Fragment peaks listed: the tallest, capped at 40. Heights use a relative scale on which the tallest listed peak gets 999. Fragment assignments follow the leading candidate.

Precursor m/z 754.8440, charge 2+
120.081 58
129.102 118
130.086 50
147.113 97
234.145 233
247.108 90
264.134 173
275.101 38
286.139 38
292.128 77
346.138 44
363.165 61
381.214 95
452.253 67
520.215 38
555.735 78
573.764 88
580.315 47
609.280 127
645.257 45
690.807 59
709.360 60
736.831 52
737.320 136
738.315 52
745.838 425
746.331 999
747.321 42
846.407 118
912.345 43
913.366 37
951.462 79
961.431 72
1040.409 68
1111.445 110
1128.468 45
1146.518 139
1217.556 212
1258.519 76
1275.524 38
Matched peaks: 147.113 [y1 +K]; 234.145 [y2 +S]; 381.214 [y3 +F]; 452.253 [y4 +A]; 580.315 [y5 +Q]; 709.360 [y6 +E]; 846.407 [y7 +H]; 961.431 [y8 +D]; 1146.518 [y10 +GQ]; 573.764 [y10++]; 1217.556 [y11 +A]; 609.280 [y11++]; 690.807 [y12++ +Y]; 292.128 [b2 +QY]; 363.165 [b3 +A]; 1128.468 [b10]; 1275.524 [b11 +F]; 129.102 [y1-H2O]; 130.086 [y1-NH3]; 275.101 [b2-NH3]; 346.138 [b3-NH3]; 645.257 [b6-H2O]; 912.345 [b8-NH3]; 1040.409 [b9-NH3]; 520.215 [b9-H2O++]; 1111.445 [b10-NH3]; 555.735 [b10-H2O++]; 1258.519 [b11-NH3]; 264.134 [a2]; 745.838 [prec-H2O++]; 746.331 [prec-NH3++]; 120.081 [imm(F)]
Sequence: QYAGQDHEQAFSK
Probability correct: 0.99
Modifications: none
Matched intensity: 88%
Bonds covered: 11 of 12
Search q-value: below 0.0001
Neutral mass: 1507.673 Da
Order not shown by the fragments: G4-Q5

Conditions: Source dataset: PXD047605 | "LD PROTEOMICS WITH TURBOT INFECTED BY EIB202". Organism(s): Scophthalmus maximus. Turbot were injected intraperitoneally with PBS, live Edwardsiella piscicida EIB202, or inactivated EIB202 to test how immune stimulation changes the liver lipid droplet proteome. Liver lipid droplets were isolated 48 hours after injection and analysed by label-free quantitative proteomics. Conditions of this sample: material: liver lipid droplets; time: 48 hours post-injection; treatment: PBS injection (control). The enzyme used for digestion was trypsin. How were the spectra acquired? On Q Exactive HF, using HCD.